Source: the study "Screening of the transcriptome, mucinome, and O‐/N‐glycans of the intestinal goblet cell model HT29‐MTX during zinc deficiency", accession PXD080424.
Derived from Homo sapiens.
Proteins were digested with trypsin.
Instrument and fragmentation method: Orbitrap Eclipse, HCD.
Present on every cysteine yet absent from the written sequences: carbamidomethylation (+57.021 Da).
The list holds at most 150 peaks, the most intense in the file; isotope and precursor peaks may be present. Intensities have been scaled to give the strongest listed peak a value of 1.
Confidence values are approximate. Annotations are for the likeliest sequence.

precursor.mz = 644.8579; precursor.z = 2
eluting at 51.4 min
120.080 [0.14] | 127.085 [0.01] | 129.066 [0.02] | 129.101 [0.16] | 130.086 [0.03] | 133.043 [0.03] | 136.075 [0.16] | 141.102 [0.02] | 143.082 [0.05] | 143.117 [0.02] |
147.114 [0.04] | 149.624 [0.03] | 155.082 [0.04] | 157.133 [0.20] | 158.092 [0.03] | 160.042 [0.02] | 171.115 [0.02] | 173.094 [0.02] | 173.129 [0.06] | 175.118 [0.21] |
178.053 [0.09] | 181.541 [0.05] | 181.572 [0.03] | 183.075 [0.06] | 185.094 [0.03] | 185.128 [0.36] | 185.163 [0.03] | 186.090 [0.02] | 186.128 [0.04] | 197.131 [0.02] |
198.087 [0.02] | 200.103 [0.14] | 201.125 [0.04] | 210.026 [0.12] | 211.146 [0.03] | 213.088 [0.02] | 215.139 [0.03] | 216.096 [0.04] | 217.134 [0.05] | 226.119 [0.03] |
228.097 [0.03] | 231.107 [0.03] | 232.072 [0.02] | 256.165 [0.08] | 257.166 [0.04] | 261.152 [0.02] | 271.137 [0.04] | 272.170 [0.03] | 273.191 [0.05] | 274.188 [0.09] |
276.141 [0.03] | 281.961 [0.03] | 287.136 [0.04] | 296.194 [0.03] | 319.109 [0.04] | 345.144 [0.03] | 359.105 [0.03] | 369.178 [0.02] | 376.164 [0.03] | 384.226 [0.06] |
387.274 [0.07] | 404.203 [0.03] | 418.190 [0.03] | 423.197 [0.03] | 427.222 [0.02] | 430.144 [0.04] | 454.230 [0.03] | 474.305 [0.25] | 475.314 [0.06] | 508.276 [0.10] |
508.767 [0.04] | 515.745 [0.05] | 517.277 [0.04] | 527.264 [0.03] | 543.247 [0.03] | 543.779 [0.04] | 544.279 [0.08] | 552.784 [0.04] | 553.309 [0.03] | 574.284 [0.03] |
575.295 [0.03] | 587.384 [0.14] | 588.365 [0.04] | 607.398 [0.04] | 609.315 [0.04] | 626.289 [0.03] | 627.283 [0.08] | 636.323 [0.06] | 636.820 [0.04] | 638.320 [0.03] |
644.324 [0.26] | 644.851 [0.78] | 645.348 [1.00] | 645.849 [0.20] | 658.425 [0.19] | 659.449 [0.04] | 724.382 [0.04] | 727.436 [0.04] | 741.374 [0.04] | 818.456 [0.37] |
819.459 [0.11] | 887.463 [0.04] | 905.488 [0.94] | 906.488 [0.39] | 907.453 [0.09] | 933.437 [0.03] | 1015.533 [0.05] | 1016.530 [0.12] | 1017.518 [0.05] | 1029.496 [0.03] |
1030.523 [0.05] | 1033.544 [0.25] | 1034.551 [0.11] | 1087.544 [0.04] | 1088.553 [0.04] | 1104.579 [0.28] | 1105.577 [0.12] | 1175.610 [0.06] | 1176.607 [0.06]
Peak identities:
  905.488 y8
  906.488 y8 isotope
  818.456 y7
  185.128 b2
  1104.579 y10
  1033.544 y9
  474.305 y4
  175.118 y1
  157.133 a2
  658.425 y6
  200.103 int(AQ)
  587.384 y5
  1016.530 y9-NH3
  1105.577 y10 isotope
  819.459 y7 isotope
  1034.551 y9 isotope
  508.276 y9-H2O 2+
  274.188 y2
  256.165 b3
  544.279 y10-NH3 2+
  387.274 y3
  1176.607 y11 isotope
  1175.610 y11
  384.226 b4
  173.129 int(LS-CO)
  143.082 int(AA)
  1015.533 b10
  508.767 y9-NH3 2+
  201.125 int(LS)
  517.277 y9 2+
  1087.544 y10-NH3
  216.096 int(QS)
  887.463 y8-H2O
  543.779 y10-H2O 2+
  287.136 int(AQS)
  319.109 int(SCA)
  1088.553 y10-NH3 isotope
  454.230 b5-NH3
  158.092 y1-NH3
  133.043 imm. C(cam)
  198.087 int(QS-H2O)
Sequence: LAAQSCALSLVR
Reliability: 0.99
PTMs: only the fixed ones
Molecular formula: C54H97N17O17S
Monoisotopic mass: 1287.6969 Da
Explained intensity: 51%
Bonds covered: 11 of 11
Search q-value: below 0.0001
Observed mass: 1287.701 Da
Order not shown by the fragments: none